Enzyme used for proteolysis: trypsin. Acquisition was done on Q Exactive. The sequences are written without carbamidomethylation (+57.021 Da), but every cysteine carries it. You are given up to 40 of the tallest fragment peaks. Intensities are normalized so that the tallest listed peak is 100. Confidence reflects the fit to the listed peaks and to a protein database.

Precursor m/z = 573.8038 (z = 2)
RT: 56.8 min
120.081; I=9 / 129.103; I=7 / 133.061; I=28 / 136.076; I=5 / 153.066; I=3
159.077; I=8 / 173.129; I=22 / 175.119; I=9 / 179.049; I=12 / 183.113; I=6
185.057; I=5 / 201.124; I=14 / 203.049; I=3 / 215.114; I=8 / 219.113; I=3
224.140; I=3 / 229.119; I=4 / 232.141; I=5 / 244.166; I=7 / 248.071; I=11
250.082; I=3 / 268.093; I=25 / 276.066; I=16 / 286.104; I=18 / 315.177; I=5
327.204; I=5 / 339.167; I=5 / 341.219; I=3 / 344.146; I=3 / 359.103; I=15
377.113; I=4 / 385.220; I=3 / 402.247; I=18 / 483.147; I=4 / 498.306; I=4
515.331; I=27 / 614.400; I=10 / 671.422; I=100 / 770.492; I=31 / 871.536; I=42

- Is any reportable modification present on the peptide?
  Yes. To report: deamidation on N1.

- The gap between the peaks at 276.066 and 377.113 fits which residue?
  The difference is 101.047, which corresponds to threonine (T), residue mass 101.048.

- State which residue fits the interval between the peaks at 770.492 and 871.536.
  Subtraction gives 101.044, which matches the residue mass of threonine (T) (101.048).

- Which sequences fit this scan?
  N[Deamidated]CTVGVLGLGR
Probability correct: 0.95
Other possibilities: N[Deamidated]CTVGVIGLGR (prob. 0.05)

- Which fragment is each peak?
  173.129 = int(TV-CO); 175.119 = y1; 183.113 = int(TV-H2O); 201.124 = int(TV); 215.114 = y2-NH3; 232.141 = y2; 248.071 = a2; 276.066 = b2; 327.204 = int(GVLG); 341.219 = int(LGLG); 359.103 = b3-H2O; 377.113 = b3; 385.220 = y4-NH3; 402.247 = y4; 498.306 = y5-NH3; 515.331 = y5; 614.400 = y6; 671.422 = y7; 770.492 = y8; 871.536 = y9

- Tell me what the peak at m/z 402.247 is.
  The peak at m/z 402.247 belongs to y4, i.e. the last 4 residues (GLGR), charge 1+.

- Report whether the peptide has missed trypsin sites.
  None.

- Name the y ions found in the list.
  y1, y2, y4, y5, y6, y7, y8 and y9.

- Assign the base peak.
  m/z 671.422 is assigned as y7, that is, the last 7 residues (GVLGLGR), charge 1+.